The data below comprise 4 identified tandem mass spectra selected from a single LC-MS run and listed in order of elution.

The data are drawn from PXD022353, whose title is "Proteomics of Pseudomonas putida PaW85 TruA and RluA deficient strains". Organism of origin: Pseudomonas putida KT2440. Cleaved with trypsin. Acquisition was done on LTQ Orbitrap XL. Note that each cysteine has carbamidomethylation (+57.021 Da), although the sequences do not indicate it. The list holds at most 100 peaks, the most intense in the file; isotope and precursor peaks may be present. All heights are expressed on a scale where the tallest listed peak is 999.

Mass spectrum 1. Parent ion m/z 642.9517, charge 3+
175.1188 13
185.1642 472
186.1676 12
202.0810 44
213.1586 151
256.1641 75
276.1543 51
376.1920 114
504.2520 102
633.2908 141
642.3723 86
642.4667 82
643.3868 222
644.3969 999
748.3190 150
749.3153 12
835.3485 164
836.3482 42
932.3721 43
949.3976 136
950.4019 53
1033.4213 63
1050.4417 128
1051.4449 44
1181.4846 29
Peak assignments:
y1	175.1188
a2	185.1642
a2 isotope	186.1676
int(SN)	202.0810
b2	213.1586
y3	376.1920
y4	504.2520
y5	633.2908
y6	748.3190
y7	835.3485
y7 isotope	836.3482
y8-NH3	932.3721
y8	949.3976
y8 isotope	950.4019
y9-NH3	1033.4213
y9	1050.4417
y9 isotope	1051.4449
y10	1181.4846
Assignment: VISASNSSMTNSDEQSNR
Probability: 0.99
Bond coverage: 10 of 17
From protein: Methyl-accepting chemotaxis protein McpG (mcpG, Q88N45)
Residues: 363-380
Species: Pseudomonas putida
Neutral mass: 1925.833 Da

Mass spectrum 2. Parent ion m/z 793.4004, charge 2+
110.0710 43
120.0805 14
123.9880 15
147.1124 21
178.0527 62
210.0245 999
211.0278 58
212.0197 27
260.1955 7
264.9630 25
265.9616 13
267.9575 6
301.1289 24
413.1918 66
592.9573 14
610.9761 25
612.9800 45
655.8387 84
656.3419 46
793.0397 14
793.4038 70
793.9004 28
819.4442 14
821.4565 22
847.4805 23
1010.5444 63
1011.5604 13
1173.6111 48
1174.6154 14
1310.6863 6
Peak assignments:
Imm-H	110.0710
Imm-F	120.0805
y1	147.1124
y2	260.1955
b3	413.1918
y11++	655.8387
y11++ isotope	656.3419
parent++	793.4038
parent++ isotope	793.9004
y8	847.4805
y9	1010.5444
y10	1173.6111
y10 isotope	1174.6154
Assignment: FQHYYTASSQIIK
Probability: 0.90
Bond coverage: 6 of 12
From protein: Flagellar hook-associated protein 1 (flgK, Q88ES2)
Residues: 655-667
Species: Pseudomonas putida
Neutral mass: 1584.786 Da

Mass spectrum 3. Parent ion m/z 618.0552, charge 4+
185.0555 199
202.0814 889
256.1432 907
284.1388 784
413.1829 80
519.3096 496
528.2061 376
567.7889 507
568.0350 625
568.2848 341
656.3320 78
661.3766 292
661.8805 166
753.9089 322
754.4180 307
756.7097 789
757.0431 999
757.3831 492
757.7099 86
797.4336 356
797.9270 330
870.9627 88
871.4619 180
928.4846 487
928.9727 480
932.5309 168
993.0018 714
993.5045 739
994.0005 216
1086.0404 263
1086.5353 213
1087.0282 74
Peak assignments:
b2-NH3	185.0555
b2	202.0814
int(PW-CO)	256.1432
int(PW)	284.1388
int(PWE)	413.1829
y5	519.3096
int(PWED)	528.2061
y20++++	567.7889
y20++++ isotope	568.0350
y20++++ 2nd isotope	568.2848
y12++	661.3766
y12++ isotope	661.8805
y14++	753.9089
y20+++	756.7097
y20+++ isotope	757.0431
y20+++ 2nd isotope	757.3831
y15++	797.4336
y16++	870.9627
y16++ isotope	871.4619
y17++	928.4846
y9	932.5309
y18++	993.0018
y18++ isotope	993.5045
y18++ 2nd isotope	994.0005
y19++	1086.0404
y19++ isotope	1086.5353
y19++ 2nd isotope	1087.0282
Assignment: SNPWEDFSGQFNKGDKITGTIK
Probability: 0.90
Bond coverage: 10 of 21
From protein: 30S ribosomal protein S1 (rpsA, Q88M03)
Residues: 369-390
Species: Pseudomonas putida
Neutral mass: 2468.192 Da

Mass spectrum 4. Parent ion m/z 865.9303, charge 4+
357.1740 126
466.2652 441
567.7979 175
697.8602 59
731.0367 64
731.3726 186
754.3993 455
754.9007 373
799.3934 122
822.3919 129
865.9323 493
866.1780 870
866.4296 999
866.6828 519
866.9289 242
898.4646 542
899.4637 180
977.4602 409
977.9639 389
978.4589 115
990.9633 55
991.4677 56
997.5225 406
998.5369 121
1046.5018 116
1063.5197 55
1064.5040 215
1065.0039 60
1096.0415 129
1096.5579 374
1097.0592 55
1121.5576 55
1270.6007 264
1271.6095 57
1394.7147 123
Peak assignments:
y4	466.2652
y10++	567.7979
y12++	697.8602
y20+++	731.0367
y13++	754.3993
y13++ isotope	754.9007
y7	799.3934
parent++++	865.9323
parent++++ isotope	866.1780
parent++++ 2nd isotope	866.4296
parent++++ 3rd isotope	866.6828
y8	898.4646
y8 isotope	899.4637
b18++	977.4602
b18++ isotope	977.9639
b18++ 2nd isotope	978.4589
y9	997.5225
b9	1046.5018
y20++	1096.0415
b11	1270.6007
b11 isotope	1271.6095
y12	1394.7147
Assignment: SSVWELKTDSHPTIDAADLPYHVVAFDYGVK
Probability: 0.90
Bond coverage: 9 of 30
From protein: Carbamoyl phosphate synthase small chain (carA, Q88DU5)
Residues: 172-202
Species: Pseudomonas putida
Neutral mass: 3459.692 Da